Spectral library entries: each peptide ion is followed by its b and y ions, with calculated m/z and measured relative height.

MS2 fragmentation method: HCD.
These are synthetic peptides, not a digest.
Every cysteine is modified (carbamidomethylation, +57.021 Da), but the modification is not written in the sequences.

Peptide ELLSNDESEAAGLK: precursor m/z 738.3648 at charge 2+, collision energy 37
- {147.113, 26} [y1]
- {243.134, 100} [b2]
- {260.197, 10} [y2]
- {317.218, 47} [y3]
- {356.218, 5} [b3]
- {388.255, 50} [y4]
- {443.250, 1} [b4]
- {459.293, 49} [y5]
- {588.335, 17} [y6]
- {675.367, 44} [y7]
- {804.410, 25} [y8]
- {919.437, 25} [y9]
- {1017.437, 2} [b9]
- {1033.480, 20} [y10]
- {1120.512, 44} [y11]
- {1233.596, 12} [y12]

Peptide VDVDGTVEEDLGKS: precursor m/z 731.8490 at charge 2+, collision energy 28
- {106.050, 1} [y1]
- {215.103, 100} [b2]
- {234.145, 9} [y2]
- {291.166, 29} [y3]
- {314.171, 20} [b3]
- {404.250, 21} [y4]
- {429.198, 24} [b4]
- {438.719, 1} [y8++]
- {486.219, 4} [b5]
- {519.277, 18} [y5]
- {587.267, 12} [b6]
- {624.801, 13} [y12++]
- {648.320, 21} [y6]
- {679.328, 2} [b13++]
- {682.315, 1} [y13++]
- {686.336, 6} [b7]
- {777.362, 50} [y7]
- {815.378, 3} [b8]
- {876.431, 44} [y8]
- {977.479, 19} [y9]
- {1034.500, 62} [y10]
- {1059.448, 5} [b10]
- {1149.527, 81} [y11]
- {1172.532, 2} [b11]
- {1229.553, 2} [b12]
- {1248.595, 26} [y12]
- {1363.622, 17} [y13]

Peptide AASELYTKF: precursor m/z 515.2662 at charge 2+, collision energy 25
- {143.081, 43} [b2]
- {166.086, 29} [y1]
- {230.114, 10} [b3]
- {294.181, 17} [y2]
- {336.192, 1} [y5++]
- {359.156, 11} [b4]
- {395.229, 17} [y3]
- {432.727, 3} [b8++]
- {444.229, 16} [y7++]
- {472.240, 9} [b5]
- {479.748, 2} [y8++]
- {558.292, 43} [y4]
- {635.304, 6} [b6]
- {671.376, 45} [y5]
- {736.351, 7} [b7]
- {800.419, 20} [y6]
- {864.446, 7} [b8]
- {887.451, 100} [y7]
- {958.488, 13} [y8]

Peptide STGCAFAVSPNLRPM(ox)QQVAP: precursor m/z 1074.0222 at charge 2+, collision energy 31
- {116.071, 17} [y1]
- {187.108, 19} [y2]
- {189.087, 12} [b2]
- {246.108, 3} [b3]
- {406.139, 17} [b4]
- {477.176, 26} [b5]
- {624.245, 20} [b6]
- {695.282, 27} [b7]
- {786.381, 4} [y7]
- {794.350, 20} [b8]
- {881.382, 7} [b9]
- {931.438, 5} [b17++]
- {942.483, 10} [y8]
- {1055.567, 5} [y9]
- {1169.609, 5} [y10]
- {1266.662, 77} [y11]
- {1353.694, 100} [y12]
- {1361.663, 31} [b13]
- {1452.763, 37} [y13]
- {1523.800, 31} [y14]
- {1605.751, 4} [b15]
- {1670.868, 13} [y15]
- {1741.905, 3} [y16]

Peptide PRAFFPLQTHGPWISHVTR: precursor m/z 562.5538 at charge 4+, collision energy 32
- {175.119, 39} [y1]
- {256.651, 15} [y4++]
- {276.167, 20} [y2]
- {300.167, 20} [y5++]
- {300.168, 20} [y7+++]
- {310.171, 13} [b5++]
- {358.698, 45} [b6++]
- {375.235, 39} [y3]
- {472.267, 26} [b4]
- {479.269, 13} [b8++]
- {512.294, 29} [y4]
- {526.785, 31} [y9++]
- {595.315, 47} [y10++]
- {599.326, 60} [y5]
- {619.335, 100} [b5]
- {645.839, 19} [y11++]
- {709.868, 26} [y12++]
- {712.410, 24} [y6]
- {768.399, 42} [b13++]
- {829.472, 34} [b7]
- {868.457, 14} [b15++]
- {957.531, 17} [b8]
- {995.542, 19} [y8]
- {1052.564, 42} [y9]
- {1058.578, 13} [b9]